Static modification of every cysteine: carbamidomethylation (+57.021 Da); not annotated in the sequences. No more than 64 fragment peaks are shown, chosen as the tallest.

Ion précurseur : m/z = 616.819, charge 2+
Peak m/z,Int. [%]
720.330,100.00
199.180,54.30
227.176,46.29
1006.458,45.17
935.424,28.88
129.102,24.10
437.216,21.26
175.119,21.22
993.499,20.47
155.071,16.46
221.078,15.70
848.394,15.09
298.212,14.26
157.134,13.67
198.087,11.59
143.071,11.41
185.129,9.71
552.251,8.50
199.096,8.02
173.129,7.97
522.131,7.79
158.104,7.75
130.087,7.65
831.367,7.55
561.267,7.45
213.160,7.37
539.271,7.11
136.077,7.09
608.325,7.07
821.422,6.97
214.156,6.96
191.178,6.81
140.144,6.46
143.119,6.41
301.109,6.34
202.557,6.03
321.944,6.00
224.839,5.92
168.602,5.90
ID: LLASQPADFDR (prob. 0.99)
Modified residues: none | Molecular formula: C54H85N15O18 | Cleavages seen: 7 of 10 | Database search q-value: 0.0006 | Neutral mass: 1231.623 Da | Order not fixed by the main ion series: P6-A7, F9-D10
Assignments: 157.134 int(LA-CO), 175.119 y1+, 185.129 int(LA), 199.180 a2+, 227.176 b2+, 298.212 b3+, 437.216 y3+, 552.251 y4+, 720.330 y6+, 831.367 y7-NH3+, 848.394 y7+, 935.424 y8+, 1006.458 y9+

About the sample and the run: The digest was prepared with trypsin. Run on LTQ Orbitrap Elite, fragmented with HCD.